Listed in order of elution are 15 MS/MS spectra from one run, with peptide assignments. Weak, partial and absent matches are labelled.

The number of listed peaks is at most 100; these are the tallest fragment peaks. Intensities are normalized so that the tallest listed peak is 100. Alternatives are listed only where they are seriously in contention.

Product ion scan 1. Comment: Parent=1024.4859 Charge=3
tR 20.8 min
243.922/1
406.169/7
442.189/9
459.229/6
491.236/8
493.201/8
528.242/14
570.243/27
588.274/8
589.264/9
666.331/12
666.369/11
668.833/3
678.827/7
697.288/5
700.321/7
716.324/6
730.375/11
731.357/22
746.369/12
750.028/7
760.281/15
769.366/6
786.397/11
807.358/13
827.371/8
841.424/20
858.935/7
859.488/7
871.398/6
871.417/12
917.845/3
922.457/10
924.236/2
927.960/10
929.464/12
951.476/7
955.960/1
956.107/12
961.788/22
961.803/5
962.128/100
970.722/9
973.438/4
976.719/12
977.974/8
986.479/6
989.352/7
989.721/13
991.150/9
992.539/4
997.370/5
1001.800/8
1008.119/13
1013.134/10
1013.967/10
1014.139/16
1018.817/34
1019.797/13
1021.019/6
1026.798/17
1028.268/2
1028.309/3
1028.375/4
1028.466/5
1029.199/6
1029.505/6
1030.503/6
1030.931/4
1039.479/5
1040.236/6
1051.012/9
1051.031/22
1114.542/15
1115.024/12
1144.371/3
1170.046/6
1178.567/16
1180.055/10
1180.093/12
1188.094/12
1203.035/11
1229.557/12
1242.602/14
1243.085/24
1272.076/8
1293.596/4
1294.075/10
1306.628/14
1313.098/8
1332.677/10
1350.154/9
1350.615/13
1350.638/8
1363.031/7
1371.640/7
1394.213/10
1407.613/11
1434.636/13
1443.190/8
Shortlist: no confident match

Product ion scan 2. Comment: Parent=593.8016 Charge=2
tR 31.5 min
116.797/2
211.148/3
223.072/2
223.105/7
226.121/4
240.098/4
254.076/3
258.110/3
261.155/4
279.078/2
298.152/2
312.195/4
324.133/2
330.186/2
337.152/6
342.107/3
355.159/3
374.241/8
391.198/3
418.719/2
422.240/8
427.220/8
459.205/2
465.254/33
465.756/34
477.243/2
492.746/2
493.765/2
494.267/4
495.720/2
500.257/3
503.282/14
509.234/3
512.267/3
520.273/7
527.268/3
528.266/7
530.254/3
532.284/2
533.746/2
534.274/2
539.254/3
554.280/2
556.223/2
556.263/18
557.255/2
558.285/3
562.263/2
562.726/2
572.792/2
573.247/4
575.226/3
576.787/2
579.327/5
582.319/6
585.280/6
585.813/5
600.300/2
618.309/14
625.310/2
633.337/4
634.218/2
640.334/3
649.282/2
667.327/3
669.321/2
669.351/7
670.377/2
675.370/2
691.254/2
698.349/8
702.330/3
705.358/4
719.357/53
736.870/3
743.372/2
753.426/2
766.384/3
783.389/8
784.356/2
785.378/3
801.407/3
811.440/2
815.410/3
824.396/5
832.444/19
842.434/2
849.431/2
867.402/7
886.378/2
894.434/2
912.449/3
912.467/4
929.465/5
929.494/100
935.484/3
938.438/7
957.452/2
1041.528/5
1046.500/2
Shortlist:
#1 EQPLTDELNK (prob. 98%)
Explained peaks:
| m/z | ion |
|---|---|
| 261.155 | y2 |
| 374.241 | y3 |
| 503.282 | y4 |
| 618.309 | y5 |
| 719.357 | y6 |
| 832.444 | y7 |
| 929.494 | y8 |
| 465.254 | y8^2+ |
| 258.110 | b2 |
| 355.159 | b3 |
| 600.300 | y5-H2O |
| 702.330 | y6-NH3 |
| 815.410 | y7-NH3 |
| 912.467 | y8-NH3 |
| 520.273 | y9-H2O^2+ |
| 240.098 | b2-H2O |
| 337.152 | b3-H2O |
| 585.280 | precursor-NH3^2+ |
| 226.121 | internal-QP |
| 427.220 | internal-PLTD |
| 459.205 | internal-LTDE |
| 556.263 | internal-PLTDE |
| 465.756 | y8^2+ isotope |

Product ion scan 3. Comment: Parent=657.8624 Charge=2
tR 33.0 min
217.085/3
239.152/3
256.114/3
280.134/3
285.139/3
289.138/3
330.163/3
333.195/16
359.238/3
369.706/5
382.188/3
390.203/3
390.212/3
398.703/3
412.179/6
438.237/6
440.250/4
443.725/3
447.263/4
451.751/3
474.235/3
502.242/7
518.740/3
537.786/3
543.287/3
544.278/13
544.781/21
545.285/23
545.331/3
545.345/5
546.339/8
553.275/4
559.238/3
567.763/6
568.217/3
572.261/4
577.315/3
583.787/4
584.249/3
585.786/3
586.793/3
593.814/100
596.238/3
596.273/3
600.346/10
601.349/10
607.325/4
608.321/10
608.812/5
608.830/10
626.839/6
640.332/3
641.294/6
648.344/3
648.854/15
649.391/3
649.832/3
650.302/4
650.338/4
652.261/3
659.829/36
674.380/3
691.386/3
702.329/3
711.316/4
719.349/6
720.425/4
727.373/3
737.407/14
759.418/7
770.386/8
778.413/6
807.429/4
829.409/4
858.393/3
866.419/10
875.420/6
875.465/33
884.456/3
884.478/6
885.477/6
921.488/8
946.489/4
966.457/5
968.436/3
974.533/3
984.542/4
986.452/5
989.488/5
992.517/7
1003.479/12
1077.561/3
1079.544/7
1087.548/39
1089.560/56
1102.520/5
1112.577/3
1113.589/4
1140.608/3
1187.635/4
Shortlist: unknown

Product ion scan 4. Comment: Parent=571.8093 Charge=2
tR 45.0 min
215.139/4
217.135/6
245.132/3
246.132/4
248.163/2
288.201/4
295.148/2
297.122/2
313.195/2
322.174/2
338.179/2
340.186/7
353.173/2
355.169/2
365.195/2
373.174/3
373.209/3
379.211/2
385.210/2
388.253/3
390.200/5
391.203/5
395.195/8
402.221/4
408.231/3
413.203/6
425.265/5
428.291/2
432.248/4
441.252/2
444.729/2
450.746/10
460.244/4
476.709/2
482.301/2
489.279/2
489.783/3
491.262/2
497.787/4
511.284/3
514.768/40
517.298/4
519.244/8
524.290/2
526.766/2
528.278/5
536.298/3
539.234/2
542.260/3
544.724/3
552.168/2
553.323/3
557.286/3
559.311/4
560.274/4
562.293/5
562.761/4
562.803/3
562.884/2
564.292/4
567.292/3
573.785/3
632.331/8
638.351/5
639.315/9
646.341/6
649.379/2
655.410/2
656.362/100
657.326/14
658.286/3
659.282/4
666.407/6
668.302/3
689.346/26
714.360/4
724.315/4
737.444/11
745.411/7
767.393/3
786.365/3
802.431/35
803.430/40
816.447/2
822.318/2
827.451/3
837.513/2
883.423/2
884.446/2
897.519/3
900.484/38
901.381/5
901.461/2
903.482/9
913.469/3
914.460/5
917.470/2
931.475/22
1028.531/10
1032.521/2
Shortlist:
#1 LEPFPVSEPK (prob. 90%)
Explained peaks:
| m/z | ion |
|---|---|
| 373.209 | y3 |
| 460.244 | y4 |
| 559.311 | y5 |
| 656.362 | y6 |
| 803.430 | y7 |
| 402.221 | y7^2+ |
| 900.484 | y8 |
| 450.746 | y8^2+ |
| 340.186 | b3 |
| 638.351 | y6-H2O |
| 322.174 | b3-H2O |
| 215.139 | a2 |
| 562.803 | precursor-H2O^2+ |
| 413.203 | internal-PVSE |
| 441.252 | internal-PFPV |
| 657.326 | internal-PFPVSE |
Looks chimeric with: LPELGLEQDK, 2+, precursor 571.31. Ions: y3 390.200, y4 519.244, y5 632.331, y6 689.346, y7 802.431, y8 931.475, y9 1028.531

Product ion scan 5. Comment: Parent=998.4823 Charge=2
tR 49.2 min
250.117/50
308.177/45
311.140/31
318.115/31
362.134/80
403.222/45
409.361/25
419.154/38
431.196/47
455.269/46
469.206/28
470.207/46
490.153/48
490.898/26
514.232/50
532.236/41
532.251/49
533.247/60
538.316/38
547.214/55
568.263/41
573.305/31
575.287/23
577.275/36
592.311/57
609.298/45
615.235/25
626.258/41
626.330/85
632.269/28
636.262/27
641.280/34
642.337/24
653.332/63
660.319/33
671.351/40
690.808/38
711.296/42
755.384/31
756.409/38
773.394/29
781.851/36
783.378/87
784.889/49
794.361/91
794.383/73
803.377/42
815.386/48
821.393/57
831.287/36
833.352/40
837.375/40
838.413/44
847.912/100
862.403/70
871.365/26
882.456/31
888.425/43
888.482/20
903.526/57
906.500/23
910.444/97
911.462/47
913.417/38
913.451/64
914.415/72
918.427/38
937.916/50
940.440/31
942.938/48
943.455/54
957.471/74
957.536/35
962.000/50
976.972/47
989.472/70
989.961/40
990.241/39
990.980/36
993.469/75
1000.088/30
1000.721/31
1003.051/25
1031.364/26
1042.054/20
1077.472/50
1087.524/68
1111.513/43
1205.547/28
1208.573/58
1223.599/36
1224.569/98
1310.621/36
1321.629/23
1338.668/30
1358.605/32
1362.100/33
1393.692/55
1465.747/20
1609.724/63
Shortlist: unassigned

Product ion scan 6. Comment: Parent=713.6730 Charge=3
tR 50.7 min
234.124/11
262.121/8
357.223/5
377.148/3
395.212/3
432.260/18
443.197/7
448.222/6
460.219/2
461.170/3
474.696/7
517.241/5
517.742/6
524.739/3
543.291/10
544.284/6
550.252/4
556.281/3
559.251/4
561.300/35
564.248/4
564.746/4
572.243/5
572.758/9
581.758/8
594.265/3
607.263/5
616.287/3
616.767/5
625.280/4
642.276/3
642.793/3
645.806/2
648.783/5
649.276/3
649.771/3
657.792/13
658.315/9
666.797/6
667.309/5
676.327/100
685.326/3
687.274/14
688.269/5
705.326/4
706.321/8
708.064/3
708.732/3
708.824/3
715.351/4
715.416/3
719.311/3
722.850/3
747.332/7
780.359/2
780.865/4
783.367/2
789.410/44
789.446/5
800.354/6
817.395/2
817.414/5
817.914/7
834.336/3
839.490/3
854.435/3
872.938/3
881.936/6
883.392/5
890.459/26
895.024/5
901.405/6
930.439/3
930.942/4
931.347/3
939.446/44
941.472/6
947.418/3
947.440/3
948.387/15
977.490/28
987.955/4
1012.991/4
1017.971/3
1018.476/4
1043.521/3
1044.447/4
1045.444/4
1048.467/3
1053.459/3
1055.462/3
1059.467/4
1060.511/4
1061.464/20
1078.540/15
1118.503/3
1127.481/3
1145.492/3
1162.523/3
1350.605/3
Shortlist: none found

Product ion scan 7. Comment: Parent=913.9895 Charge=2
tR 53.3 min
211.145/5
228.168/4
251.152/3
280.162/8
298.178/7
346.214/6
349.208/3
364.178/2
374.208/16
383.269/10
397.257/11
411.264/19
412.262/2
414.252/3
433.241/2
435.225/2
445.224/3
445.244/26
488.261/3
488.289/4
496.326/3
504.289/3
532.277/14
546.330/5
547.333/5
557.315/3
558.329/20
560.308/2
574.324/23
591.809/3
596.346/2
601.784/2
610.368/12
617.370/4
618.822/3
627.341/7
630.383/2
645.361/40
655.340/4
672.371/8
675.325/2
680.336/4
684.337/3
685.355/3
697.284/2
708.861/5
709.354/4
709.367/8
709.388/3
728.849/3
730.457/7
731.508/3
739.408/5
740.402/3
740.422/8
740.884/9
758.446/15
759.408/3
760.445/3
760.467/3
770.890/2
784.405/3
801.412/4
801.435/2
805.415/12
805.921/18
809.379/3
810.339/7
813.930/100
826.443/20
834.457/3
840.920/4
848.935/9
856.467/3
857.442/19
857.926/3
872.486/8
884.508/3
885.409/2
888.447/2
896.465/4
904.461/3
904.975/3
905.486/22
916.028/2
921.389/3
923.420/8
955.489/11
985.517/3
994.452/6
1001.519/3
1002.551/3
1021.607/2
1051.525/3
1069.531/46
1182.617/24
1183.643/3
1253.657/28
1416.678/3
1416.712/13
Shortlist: unidentified

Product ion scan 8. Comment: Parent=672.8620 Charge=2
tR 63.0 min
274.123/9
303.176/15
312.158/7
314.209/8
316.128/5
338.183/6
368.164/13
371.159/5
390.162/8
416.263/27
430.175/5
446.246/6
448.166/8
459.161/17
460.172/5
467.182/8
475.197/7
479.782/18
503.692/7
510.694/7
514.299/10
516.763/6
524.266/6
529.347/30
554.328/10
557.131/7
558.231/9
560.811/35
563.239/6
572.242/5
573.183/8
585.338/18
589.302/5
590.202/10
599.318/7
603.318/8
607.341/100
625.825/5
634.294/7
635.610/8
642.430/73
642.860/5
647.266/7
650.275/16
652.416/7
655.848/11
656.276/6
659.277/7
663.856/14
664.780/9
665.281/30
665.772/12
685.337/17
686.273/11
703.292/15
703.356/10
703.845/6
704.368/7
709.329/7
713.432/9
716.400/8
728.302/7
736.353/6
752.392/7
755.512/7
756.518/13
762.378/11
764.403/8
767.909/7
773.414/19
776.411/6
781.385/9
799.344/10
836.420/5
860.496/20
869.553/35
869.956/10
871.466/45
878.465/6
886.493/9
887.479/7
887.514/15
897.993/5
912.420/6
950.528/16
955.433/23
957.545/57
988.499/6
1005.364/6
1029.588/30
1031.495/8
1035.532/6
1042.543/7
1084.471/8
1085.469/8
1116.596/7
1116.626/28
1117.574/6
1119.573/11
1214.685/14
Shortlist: unassigned

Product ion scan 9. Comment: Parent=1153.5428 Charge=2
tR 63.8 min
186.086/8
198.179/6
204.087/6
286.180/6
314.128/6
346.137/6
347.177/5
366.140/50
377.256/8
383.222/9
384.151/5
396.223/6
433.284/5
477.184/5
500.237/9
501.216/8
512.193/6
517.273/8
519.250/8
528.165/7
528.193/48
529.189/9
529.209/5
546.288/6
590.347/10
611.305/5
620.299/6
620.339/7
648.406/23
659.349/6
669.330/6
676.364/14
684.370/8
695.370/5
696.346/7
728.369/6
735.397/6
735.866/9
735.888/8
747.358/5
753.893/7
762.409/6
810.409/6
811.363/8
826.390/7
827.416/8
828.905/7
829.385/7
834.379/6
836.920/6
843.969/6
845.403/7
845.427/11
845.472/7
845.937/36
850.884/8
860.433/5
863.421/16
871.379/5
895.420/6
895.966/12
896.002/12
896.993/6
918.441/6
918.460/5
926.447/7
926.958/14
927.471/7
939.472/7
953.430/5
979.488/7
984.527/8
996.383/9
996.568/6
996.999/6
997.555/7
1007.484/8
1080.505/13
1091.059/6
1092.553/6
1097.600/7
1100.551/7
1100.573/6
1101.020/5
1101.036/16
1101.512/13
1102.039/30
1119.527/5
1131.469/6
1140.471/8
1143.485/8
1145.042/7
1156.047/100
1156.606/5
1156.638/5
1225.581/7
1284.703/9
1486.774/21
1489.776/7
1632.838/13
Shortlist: none found

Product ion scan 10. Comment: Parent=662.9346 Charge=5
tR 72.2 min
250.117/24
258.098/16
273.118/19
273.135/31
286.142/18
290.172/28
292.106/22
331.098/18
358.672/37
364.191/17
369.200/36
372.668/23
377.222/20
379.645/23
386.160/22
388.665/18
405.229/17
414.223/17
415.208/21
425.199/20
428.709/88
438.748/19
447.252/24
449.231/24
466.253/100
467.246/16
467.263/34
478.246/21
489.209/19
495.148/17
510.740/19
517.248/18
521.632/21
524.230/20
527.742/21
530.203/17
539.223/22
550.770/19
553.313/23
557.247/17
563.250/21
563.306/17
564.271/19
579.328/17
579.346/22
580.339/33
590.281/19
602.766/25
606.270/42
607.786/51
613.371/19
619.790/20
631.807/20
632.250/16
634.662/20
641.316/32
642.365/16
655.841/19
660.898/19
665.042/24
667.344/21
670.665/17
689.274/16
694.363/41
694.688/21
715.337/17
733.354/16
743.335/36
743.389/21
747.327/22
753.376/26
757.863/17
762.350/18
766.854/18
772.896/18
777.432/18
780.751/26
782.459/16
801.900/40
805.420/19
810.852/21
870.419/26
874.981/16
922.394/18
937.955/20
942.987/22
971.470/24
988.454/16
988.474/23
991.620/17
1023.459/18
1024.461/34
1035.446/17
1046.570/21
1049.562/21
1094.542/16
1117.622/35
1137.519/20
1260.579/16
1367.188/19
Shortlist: no reliable match

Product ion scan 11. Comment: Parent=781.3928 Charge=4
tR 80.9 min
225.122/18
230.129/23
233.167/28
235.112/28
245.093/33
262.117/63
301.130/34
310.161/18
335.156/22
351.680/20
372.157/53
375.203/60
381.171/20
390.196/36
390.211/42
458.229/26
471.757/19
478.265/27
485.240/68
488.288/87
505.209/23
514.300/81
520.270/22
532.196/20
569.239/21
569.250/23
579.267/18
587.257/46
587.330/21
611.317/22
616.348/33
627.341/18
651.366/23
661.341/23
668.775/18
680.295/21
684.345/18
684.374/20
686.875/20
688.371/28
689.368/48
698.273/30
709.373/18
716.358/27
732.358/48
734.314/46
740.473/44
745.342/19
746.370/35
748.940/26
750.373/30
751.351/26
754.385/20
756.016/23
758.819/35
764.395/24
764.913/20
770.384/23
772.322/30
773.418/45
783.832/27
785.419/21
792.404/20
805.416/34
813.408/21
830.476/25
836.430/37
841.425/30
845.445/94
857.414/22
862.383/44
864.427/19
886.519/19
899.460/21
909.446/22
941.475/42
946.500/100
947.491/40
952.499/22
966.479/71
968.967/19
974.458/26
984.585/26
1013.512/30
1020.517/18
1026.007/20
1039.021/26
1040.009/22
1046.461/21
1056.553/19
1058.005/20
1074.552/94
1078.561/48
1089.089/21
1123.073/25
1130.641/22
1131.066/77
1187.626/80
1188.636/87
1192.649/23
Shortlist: no confident match

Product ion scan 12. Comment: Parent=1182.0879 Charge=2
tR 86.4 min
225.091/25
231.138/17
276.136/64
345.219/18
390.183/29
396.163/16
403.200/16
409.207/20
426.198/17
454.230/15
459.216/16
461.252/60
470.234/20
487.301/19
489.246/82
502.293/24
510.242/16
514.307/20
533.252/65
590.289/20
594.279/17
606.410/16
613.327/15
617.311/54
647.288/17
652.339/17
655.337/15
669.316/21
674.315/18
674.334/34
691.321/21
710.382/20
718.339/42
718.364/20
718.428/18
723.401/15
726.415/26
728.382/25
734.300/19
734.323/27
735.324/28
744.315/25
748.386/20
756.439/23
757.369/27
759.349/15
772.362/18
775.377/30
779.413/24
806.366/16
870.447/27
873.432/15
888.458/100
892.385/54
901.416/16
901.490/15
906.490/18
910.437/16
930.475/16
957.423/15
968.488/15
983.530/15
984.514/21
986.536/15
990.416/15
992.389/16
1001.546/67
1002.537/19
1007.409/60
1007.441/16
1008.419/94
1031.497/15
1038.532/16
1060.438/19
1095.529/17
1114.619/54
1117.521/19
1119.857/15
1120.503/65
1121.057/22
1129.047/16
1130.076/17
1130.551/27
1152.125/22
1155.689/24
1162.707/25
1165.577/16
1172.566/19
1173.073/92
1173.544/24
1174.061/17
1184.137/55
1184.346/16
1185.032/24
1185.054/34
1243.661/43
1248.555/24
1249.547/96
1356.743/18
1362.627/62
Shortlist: unidentified

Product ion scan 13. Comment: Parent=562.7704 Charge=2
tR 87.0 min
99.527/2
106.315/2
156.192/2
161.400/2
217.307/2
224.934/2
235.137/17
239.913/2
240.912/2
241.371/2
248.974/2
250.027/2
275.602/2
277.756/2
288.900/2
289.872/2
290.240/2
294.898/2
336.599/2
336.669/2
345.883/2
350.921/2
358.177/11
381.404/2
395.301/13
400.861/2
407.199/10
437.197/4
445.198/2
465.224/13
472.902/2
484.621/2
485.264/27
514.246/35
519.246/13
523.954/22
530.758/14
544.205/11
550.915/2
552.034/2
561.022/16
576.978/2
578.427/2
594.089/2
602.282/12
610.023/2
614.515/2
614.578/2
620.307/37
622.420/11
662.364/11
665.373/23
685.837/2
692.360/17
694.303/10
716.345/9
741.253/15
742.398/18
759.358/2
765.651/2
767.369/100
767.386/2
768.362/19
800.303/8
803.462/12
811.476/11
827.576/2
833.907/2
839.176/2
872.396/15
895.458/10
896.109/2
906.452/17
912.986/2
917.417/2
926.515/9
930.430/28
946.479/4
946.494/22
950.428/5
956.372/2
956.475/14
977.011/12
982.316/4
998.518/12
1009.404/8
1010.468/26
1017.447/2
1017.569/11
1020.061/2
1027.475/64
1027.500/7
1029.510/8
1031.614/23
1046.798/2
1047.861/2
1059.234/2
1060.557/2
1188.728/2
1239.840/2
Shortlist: no peptide assigned

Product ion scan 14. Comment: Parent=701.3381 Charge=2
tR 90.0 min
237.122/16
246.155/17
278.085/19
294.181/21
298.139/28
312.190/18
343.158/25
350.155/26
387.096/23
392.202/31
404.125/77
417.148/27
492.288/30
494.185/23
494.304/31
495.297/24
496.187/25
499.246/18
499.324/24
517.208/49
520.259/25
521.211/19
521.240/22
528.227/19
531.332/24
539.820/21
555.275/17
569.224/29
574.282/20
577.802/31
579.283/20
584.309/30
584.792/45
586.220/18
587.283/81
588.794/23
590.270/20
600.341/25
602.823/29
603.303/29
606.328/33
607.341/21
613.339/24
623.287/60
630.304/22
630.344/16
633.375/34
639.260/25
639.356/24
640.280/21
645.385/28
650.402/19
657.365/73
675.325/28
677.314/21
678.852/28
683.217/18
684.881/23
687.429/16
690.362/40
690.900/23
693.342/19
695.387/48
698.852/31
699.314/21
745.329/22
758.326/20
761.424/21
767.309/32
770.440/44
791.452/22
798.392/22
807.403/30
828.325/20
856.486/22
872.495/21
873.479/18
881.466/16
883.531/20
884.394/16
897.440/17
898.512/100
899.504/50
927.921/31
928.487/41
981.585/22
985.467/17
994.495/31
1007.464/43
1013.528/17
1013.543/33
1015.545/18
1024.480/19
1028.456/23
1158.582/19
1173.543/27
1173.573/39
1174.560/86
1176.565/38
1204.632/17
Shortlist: no confident match

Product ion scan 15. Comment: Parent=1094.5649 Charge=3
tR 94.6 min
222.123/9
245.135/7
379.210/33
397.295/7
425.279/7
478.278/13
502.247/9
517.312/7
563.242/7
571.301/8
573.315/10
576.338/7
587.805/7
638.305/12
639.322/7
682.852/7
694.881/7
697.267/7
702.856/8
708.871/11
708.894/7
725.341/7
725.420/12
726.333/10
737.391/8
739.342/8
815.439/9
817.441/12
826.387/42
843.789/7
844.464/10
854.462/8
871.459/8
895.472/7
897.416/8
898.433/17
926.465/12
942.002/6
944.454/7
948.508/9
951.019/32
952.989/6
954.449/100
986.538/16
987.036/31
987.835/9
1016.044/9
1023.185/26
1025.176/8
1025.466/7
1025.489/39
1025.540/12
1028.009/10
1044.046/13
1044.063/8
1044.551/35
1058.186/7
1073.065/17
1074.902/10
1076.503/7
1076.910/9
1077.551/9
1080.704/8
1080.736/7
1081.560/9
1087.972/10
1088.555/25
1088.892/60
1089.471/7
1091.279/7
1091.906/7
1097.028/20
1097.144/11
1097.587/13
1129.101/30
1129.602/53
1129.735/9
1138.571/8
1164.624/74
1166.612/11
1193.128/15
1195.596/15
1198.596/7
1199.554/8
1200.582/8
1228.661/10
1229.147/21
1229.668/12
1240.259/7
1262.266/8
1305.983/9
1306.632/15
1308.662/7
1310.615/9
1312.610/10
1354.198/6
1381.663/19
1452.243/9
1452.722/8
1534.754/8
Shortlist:
#1 LTPVKDGEYLKEEIATLADGVAGATSC[Carbamidomethyl]IFGR (prob. 60%)
#2 other (prob. 40%)
Explained peaks:
| m/z | ion |
|---|---|
| 379.210 | y3 |
| 1138.571 | y11 |
| 1195.596 | y12 |
| 1310.615 | y13 |
| 1381.663 | y14 |
| 1023.185 | y29^3+ |
| 951.019 | b17^2+ |
| 986.538 | b18^2+ |
| 1044.046 | b19^2+ |
| 1452.243 | b28^2+ |
| 942.002 | b17-H2O^2+ |
| 1088.555 | precursor-H2O^3+ |
| 1088.892 | precursor-NH3^3+ |
| 987.036 | b18^2+ isotope |

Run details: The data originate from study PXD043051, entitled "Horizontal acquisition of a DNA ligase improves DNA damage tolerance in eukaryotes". The sample originates from Adineta vaga. Conditions of this sample: material: whole animal soluble protein extract. Proteolysis: trypsin. These spectra were measured on timsTOF Pro.